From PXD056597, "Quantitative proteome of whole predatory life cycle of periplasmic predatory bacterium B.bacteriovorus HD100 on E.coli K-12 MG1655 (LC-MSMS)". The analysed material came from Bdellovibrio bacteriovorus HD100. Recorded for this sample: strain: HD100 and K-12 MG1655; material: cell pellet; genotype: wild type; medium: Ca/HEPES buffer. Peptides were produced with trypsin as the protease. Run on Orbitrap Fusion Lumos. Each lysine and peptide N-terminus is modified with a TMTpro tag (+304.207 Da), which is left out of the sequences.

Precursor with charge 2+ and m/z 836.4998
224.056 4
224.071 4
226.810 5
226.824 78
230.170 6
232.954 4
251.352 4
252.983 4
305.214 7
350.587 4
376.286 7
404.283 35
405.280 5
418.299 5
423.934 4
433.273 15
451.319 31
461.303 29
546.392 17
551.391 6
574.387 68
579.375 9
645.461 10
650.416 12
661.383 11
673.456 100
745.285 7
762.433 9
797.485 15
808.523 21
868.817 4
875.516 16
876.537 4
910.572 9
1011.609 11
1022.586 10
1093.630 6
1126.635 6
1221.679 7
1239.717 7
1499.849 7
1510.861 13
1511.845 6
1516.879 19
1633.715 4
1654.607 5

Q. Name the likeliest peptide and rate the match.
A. QLDTLFAQK [almost certain]

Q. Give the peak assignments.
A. [(451.319, "y1"), (579.375, "y2"), (650.416, "y3"), (797.485, "y4"), (910.572, "y5"), (1011.609, "y6"), (1126.635, "y7"), (1239.717, "y8"), (433.273, "b1"), (661.383, "b3"), (762.433, "b4"), (875.516, "b5"), (1022.586, "b6"), (1093.630, "b7"), (1221.679, "b8"), (405.280, "a1"), (305.214, "whole tag")]